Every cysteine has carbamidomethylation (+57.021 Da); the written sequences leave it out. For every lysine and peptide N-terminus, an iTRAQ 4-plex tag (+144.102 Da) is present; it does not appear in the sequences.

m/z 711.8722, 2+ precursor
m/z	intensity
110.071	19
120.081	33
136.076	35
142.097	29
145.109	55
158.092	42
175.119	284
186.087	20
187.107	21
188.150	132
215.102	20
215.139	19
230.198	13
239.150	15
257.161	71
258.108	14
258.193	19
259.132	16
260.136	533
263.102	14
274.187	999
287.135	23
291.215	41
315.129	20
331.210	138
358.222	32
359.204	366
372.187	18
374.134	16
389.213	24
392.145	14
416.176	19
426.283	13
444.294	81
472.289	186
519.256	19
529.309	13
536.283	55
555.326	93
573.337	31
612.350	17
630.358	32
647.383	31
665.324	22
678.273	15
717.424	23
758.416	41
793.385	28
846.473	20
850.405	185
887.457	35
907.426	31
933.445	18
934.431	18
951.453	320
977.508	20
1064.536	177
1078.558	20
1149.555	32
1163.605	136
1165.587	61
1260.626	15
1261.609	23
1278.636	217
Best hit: DVLTGQEFDVR
P(correct): 0.99
Modified residues: only the fixed ones
Mass error: +1.8 ppm
Explained intensity: 83%
Bonds covered: 10 of 10
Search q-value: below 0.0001
Protein match: Glycerol-3-phosphate dehydrogenase, mitochondrial (Gpd2, Q64521)
Measured neutral mass: 1421.730 Da
Residues whose order the peaks leave open: none
Peak assignments:
110.071	19	n/a
120.081	33	imm. F
136.076	35	n/a
142.097	29	n/a
145.109	55	tag ion
158.092	42	y1-17
175.119	284	y1
186.087	20	int GQ
187.107	21	int DV-28
188.150	132	n/a
215.102	20	int DV
215.139	19	int LT
230.198	13	n/a
239.150	15	n/a
257.161	71	y2-17
258.108	14	int QE
258.193	19	n/a
259.132	16	n/a
260.136	533	b1
263.102	14	int FD
274.187	999	y2
287.135	23	int TGQ
291.215	41	n/a
315.129	20	int GQE
331.210	138	a2
358.222	32	n/a
359.204	366	b2
372.187	18	y3-17
374.134	16	int EFD-18
389.213	24	y3
392.145	14	int EFD
416.176	19	int TGQE
426.283	13	n/a
444.294	81	a3
472.289	186	b3
519.256	19	y4-17
529.309	13	n/a
536.283	55	y4
555.326	93	b4-18
573.337	31	b4
612.350	17	b5-18
630.358	32	b5
647.383	31	n/a
665.324	22	y5
678.273	15	n/a
717.424	23	n/a
758.416	41	b6
793.385	28	y6
846.473	20	n/a
850.405	185	y7
887.457	35	b7
907.426	31	n/a
933.445	18	y8-18
934.431	18	y8-17
951.453	320	y8
977.508	20	n/a
1064.536	177	y9
1078.558	20	n/a
1149.555	32	b9
1163.605	136	y10
1165.587	61	n/a
1260.626	15	n/a
1261.609	23	n/a
1278.636	217	n/a

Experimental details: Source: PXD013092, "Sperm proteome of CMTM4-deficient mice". Origin (species): Mus musculus. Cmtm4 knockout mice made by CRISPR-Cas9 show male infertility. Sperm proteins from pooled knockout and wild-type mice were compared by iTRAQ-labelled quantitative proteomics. The proteins had been digested by trypsin. Spectra were acquired on Q Exactive.